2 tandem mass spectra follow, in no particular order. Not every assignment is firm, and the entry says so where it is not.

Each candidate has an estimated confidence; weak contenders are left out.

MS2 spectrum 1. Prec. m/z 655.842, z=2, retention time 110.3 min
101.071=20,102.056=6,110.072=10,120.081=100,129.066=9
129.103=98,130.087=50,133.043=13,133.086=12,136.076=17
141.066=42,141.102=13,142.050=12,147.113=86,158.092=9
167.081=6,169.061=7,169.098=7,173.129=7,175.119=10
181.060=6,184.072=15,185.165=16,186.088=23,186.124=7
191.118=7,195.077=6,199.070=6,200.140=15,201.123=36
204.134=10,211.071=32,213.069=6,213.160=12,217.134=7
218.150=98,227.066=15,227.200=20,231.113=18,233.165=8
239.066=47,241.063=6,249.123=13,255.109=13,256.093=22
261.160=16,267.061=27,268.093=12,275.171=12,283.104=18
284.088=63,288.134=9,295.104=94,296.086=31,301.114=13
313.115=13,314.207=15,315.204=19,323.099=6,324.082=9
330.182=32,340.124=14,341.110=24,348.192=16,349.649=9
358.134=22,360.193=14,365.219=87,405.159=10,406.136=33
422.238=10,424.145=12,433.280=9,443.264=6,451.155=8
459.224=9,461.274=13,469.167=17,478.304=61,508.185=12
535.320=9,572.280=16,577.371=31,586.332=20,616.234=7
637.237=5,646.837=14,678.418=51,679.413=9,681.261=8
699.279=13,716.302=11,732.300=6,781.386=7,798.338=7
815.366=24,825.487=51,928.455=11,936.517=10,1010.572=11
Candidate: QD[+57.0215]GQFTVLFAK
Estimated probability: 45%
Close rivals: [+57.0215]-QDGQFTVLFAK (35%); none of these (20%)
Interpreted peaks (top candidate): 101.071 a1+, 120.081 immonium F, 129.103 y1-H2O+, 130.087 y1-NH3+, 147.113 y1+, 158.092 internal-GQ-CO, 185.165 internal-VL-CO, 186.088 internal-GQ, 200.140 y2-H2O+, 201.123 y2-NH3+, 213.160 internal-VL, 218.150 y2+, 231.113 internal-FT-H2O, 233.165 internal-LF-CO, 249.123 internal-FT, 261.160 internal-LF, 283.104 b2-H2O+, 284.088 b2-NH3+, 301.114 b2+, 314.207 internal-TVL, 340.124 b3-H2O+, 341.110 b3-NH3+, 348.192 y3-NH3+, 358.134 b3+, 365.219 y3+, 461.274 y4-NH3+, 469.167 b4-NH3+, 478.304 y4+, 577.371 y5+, 616.234 b5-NH3+, 646.837 parent-H2O++, 678.418 y6+, 716.302 b6-H2O+, 815.366 b7-H2O+, 825.487 y7+, 928.455 b8-H2O+, 936.517 y8-NH3+, 1010.572 y9+

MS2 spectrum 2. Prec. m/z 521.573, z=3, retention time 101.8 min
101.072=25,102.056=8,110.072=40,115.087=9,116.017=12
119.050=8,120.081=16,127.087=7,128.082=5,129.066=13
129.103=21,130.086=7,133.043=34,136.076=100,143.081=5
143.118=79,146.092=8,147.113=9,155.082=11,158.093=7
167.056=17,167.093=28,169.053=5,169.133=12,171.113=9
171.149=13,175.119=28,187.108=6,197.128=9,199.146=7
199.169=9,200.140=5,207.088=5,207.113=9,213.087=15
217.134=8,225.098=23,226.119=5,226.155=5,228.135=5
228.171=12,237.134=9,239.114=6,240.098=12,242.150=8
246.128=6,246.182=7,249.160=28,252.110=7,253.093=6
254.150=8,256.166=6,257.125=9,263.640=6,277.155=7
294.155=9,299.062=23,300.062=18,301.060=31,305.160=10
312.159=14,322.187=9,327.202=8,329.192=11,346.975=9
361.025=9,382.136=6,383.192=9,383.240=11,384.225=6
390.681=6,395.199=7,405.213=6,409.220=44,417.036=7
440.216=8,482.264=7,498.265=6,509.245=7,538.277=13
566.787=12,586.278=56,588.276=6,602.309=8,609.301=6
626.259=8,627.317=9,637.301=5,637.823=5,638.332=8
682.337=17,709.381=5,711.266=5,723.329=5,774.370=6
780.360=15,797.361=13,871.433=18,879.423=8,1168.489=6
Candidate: [+57.0215]-ISHNQEDC[+57.0215]ISFR
Estimated probability: 65%
Close rivals: ISH[+57.0215]NQEDC[+57.0215]ISFR (25%)
Protein's organism: Canis lupus
Interpreted peaks (top candidate): 101.072 immonium Q, 102.056 immonium E, 110.072 immonium H, 120.081 immonium F, 133.043 immonium C(cam), 143.118 a1+, 158.093 y1-NH3+, 171.113 b1+, 175.119 y1+, 305.160 y2-NH3+, 322.187 y2+, 395.199 b3+, 409.220 y3+, 509.245 b4+, 637.301 b5+, 682.337 y5+, 797.361 y6+, 1168.489 y9+

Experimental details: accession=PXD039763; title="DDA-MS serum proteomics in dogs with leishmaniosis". Sample species: Canis lupus familiaris. Pooled serum digested with trypsin, optionally ProteoMiner-enriched or SCX-fractionated (100, 200, 400 mM NH4HCO3); iRT peptides added; nanoLC 120 min gradient, Q Exactive Plus DDA Top10. Experimental condition: material: serum; extract: SCX elution 100 mM NH4HCO3. Digestion of the proteins employed trypsin.